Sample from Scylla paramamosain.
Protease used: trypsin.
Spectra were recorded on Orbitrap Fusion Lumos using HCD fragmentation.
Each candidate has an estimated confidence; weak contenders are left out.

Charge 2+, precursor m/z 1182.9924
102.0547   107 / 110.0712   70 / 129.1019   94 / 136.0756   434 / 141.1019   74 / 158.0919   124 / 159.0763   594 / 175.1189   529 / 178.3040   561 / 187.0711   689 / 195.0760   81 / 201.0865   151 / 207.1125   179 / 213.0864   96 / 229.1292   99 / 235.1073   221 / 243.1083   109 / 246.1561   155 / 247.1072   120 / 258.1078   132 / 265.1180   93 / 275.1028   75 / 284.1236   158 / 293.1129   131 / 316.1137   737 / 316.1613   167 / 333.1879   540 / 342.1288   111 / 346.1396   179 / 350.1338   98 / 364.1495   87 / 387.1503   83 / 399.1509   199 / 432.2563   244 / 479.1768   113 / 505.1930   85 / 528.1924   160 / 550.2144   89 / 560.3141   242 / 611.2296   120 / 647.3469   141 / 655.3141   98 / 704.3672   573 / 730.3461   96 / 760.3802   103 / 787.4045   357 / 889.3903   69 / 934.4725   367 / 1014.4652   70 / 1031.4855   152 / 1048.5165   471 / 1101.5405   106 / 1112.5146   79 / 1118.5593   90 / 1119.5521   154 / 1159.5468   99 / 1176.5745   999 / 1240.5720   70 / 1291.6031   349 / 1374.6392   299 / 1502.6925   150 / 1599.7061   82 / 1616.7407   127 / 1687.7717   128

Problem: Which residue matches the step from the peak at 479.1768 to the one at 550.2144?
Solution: The gap equals 71.0376 and corresponds to alanine (A), which has a residue mass of 71.0371.

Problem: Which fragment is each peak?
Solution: y1 +R (175.1189), y2 +A (246.1561), y3 +S (333.1879), y4 +V (432.2563), y5 +Q (560.3141), y6 +S (647.3469), y7 +G (704.3672), y10 +NFM(+15.99) (1112.5146), y12 +GA (1240.5720), b2 +DA (187.0711), b3 +E (316.1137), b4 +Y (479.1768), b5 +A (550.2144), y1-NH3 (158.0919), y2-NH3 (229.1292), y3-NH3 (316.1613), y8-CH4SO (787.4045), y9-CH4SO (934.4725), y10-CH4SO (1048.5165), y11-CH4SO (1119.5521), y12-CH4SO (1176.5745), y13-CH4SO (1291.6031), a2 (159.0763), int AE (201.0865), int YA-CO (207.1125), int YA (235.1073), int NQ (243.1083), int EY-CO (265.1180), int EY-H2O (275.1028), int EY (293.1129), int AEY-H2O (346.1396), int AEY (364.1495), immonium E (102.0547), immonium Y (136.0756)

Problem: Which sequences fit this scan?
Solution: DAEYAANQM(+15.99)DGANFM(+15.99)GSQVSAR, high

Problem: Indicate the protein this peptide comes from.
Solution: RRM domain-containing protein (O3P69_000744, A0AAW0US03), residues 61 to 82.

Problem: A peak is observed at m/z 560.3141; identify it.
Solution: The signal at m/z 560.3141 is annotated y5: the last 5 residues (QVSAR), charge 1+.